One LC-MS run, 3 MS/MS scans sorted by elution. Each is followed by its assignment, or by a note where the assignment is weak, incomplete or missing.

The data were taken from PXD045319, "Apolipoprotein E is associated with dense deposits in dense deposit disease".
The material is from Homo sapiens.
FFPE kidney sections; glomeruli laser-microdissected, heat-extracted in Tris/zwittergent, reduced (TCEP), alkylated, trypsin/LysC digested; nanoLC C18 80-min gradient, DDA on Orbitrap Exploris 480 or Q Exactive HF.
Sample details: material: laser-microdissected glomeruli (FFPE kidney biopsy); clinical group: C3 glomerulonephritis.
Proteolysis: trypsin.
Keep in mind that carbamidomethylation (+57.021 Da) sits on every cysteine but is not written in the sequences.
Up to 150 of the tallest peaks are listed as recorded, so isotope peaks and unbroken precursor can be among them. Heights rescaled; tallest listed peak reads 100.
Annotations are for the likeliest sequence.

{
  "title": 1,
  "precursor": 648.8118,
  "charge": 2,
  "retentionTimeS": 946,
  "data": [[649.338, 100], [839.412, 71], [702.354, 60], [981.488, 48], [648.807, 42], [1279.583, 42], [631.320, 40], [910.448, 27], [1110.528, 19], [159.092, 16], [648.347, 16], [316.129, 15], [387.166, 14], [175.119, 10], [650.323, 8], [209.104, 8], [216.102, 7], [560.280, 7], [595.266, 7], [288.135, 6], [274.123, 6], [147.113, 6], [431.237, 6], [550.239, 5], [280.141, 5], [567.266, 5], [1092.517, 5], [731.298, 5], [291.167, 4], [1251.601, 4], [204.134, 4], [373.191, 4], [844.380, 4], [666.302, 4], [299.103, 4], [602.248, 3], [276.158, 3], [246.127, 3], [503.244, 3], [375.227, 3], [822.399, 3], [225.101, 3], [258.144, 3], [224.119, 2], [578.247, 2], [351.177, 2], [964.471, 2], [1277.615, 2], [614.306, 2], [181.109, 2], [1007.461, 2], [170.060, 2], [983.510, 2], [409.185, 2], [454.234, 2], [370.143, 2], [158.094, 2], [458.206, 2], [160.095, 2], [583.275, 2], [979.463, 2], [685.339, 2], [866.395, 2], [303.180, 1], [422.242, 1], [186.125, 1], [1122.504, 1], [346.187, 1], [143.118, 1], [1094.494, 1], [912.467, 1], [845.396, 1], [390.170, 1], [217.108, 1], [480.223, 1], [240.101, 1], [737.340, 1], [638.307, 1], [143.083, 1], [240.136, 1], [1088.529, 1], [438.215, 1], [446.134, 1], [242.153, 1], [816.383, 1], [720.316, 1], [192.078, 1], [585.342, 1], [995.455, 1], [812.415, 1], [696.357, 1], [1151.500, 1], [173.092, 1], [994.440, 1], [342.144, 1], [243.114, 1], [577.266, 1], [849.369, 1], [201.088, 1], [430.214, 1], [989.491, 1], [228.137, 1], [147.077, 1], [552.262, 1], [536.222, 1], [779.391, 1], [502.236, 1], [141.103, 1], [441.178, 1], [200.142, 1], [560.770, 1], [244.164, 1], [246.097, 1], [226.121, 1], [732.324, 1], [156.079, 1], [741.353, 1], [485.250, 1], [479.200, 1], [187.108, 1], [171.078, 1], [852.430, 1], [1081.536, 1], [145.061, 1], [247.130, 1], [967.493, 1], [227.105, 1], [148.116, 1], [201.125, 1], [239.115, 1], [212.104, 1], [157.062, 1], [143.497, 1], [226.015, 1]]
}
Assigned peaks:
175.119	y1
303.180	y2
431.237	y3
560.280	y4
631.320	y5
702.354	y6
839.412	y7
910.448	y8
981.488	y9
1110.528	y10
316.129	b2
387.166	b3
458.206	b4
595.266	b5
666.302	b6
737.340	b7
866.395	b8
994.440	b9
1122.504	b10
158.094	y1-NH3
685.339	y6-NH3
822.399	y7-NH3
964.471	y9-NH3
1092.517	y10-H2O
288.135	a2
567.266	a5
638.307	a6
648.807	prec 2+
143.083	internal AA
173.092	internal EA-CO
181.109	internal AH-CO
201.088	internal EA
209.104	internal AH
280.141	internal AAH
351.177	internal AAHA
409.185	internal EAAH
159.092	imm. W
160.095	imm. W iso1
Putative peptide: WEAAHAAEQQR - 0.90
Theoretical neutral mass: 1295.6007 Da | Precursor mass error: +6.4 ppm | Backbone bonds with an ion: 10 of 10

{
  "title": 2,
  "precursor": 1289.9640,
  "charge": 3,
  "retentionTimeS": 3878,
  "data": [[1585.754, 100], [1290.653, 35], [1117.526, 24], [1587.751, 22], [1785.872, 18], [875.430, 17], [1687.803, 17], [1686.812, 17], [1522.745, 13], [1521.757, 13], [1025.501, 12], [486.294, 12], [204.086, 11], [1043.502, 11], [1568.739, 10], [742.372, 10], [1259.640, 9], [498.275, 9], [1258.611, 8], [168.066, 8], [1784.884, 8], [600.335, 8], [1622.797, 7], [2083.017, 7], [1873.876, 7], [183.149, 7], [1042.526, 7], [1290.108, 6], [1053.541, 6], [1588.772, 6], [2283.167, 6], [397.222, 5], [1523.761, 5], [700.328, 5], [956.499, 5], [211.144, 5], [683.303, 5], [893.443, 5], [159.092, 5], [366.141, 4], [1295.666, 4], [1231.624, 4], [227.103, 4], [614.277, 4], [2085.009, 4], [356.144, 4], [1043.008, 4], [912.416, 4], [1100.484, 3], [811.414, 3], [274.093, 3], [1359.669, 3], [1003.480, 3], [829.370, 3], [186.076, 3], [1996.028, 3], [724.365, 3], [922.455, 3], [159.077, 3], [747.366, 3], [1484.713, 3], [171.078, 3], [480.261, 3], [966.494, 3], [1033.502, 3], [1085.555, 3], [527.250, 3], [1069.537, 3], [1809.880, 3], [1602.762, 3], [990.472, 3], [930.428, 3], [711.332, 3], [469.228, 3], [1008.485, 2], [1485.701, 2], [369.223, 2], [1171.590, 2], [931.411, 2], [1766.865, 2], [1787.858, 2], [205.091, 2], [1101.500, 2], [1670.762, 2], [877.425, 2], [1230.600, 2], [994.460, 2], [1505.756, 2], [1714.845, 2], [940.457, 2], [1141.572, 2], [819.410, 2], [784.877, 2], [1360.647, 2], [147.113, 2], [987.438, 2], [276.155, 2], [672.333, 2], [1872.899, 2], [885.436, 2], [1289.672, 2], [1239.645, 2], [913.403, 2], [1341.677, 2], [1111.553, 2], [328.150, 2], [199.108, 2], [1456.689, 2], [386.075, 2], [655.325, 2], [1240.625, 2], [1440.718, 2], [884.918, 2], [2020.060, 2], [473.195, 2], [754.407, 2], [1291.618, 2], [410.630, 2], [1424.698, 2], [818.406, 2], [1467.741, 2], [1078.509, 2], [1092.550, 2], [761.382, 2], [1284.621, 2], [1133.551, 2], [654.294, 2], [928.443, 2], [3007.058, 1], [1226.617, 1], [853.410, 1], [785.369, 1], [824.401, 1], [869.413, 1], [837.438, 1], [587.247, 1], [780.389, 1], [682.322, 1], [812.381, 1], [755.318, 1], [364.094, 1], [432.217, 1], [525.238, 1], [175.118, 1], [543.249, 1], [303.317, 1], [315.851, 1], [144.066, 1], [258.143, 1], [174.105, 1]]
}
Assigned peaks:
147.113	y1
276.155	y2
486.294	y4
600.335	y5
747.366	y6
818.406	y7
875.430	y8
1003.480	y9
1117.526	y10
1230.600	y11
1359.669	y12
1686.812	y15
1872.899	y16
2083.017	y18
159.077	b2
473.195	b5
587.247	b6
700.328	b7
829.370	b8
930.428	b9
1043.502	b10
1171.590	b11
1258.611	b12
1484.713	b14
1585.754	b15
1784.884	b17
1141.572	b21 2+
258.143	y2-H2O
754.407	y7-CH4SO
1100.484	y10-NH3
1295.666	y12-CH4SO
1424.698	y13-CH4SO
1521.757	y14-CH4SO
1622.797	y15-CH4SO
928.443	y16-NH3 2+
1033.502	y18-NH3 2+
682.322	b7-H2O
683.303	b7-NH3
912.416	b9-H2O
913.403	b9-NH3
1025.501	b10-H2O
1240.625	b12-H2O
1568.739	b15-NH3
784.877	b15-NH3 2+
1766.865	b17-H2O
1787.858	b33-NH3 2+
672.333	a7
183.149	internal PL-CO
199.108	internal TP
211.144	internal PL
227.103	internal PE
328.150	internal PET
356.144	internal PEE
397.222	internal PLW
469.228	internal PEEI
498.275	internal PLWT
527.250	internal PETQA
711.332	internal PEEINQ
724.365	internal PLWTPE
159.092	imm. W
819.410	y7 iso1
1687.803	y15 iso1
Putative peptide: SAGQENLETLKSPETQAPLWTPEEINQGAM[+15.9949]NPLEK isolated at M+1 - 0.99
Theoretical neutral mass: 3865.8680 Da | Backbone bonds with an ion: 26 of 34

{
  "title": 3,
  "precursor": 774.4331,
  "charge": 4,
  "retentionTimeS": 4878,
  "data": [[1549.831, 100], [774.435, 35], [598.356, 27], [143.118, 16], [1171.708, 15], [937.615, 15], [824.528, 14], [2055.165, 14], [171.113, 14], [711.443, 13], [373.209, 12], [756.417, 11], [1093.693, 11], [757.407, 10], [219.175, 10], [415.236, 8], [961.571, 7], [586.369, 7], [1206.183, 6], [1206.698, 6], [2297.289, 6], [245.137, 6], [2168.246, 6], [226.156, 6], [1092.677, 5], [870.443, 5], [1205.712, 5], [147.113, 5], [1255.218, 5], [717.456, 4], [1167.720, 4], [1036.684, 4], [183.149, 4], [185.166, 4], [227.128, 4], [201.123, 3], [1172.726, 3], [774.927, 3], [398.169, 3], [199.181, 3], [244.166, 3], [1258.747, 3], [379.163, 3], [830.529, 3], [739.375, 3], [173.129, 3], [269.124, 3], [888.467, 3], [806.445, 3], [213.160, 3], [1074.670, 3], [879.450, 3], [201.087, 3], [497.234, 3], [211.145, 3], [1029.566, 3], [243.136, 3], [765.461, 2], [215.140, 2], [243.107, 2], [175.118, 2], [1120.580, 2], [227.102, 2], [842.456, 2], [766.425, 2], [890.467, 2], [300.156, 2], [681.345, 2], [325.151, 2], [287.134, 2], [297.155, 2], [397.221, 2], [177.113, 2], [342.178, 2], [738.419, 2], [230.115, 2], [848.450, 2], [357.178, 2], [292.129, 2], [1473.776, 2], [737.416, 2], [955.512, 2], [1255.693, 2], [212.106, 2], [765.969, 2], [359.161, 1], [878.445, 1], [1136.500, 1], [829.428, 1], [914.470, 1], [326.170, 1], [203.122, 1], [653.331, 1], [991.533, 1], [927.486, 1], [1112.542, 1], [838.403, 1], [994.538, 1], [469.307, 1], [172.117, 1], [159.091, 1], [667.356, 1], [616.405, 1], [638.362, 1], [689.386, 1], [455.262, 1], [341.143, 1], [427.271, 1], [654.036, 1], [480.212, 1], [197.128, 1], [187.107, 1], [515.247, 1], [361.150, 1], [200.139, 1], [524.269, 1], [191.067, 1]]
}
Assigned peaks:
147.113	y1
373.209	y3
187.107	y3 2+
598.356	y5
711.443	y6
824.528	y7
937.615	y8
469.307	y8 2+
1036.684	y9
1167.720	y10
2055.165	y18
2168.246	y19
2297.289	y20
1255.218	y22 2+
171.113	b2
300.156	b3
357.178	b4
927.486	b9
1120.580	b11-NH3
955.512	b18-H2O 2+
143.118	a2
774.435	prec 4+
269.124	internal GTQ-H2O
287.134	internal GTQ
172.117	b2 iso1
Putative peptide: VAEGTQVLELPFK[+14.0157]GDDITMVLILPKPEK - 0.75 or another sequence or form - 0.25